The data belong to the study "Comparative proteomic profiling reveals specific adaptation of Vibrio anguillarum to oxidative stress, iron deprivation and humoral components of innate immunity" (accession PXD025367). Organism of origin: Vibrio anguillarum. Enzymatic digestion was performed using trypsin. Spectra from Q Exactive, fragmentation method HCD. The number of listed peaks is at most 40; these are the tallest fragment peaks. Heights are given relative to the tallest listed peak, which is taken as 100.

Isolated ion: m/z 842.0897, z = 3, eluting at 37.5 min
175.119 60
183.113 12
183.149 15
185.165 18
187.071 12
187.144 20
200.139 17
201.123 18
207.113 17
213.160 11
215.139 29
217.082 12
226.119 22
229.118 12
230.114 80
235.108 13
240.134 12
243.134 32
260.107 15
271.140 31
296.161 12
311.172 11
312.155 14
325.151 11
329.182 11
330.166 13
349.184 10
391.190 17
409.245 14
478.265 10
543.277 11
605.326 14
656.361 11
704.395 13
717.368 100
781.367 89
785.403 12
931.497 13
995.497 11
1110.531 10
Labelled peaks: {"y1": 175.12, "b2-17": 183.11, "b2": 200.14, "b3-18": 311.17, "b3-17": 312.16, "b3": 329.18, "internal LDT": 330.17, "y6^2": 391.19, "b5": 543.28, "b6": 656.36, "y6-64": 717.37, "y6": 781.37, "b7": 785.40, "y8-64": 931.50, "y8": 995.50, "y9": 1110.53}
Putative peptide: AKEDVIEMQGTVLDTLPNTM[+15.9949]FR
Probability correct: 90%
Calculated monoisotopic mass: 2523.2349 Da; Mass error: +4.9 ppm; Bonds covered: 9 of 21; Residues the ladder does not order: A1-K2, D4-V5, M8-L13, T15-L16, P17-F21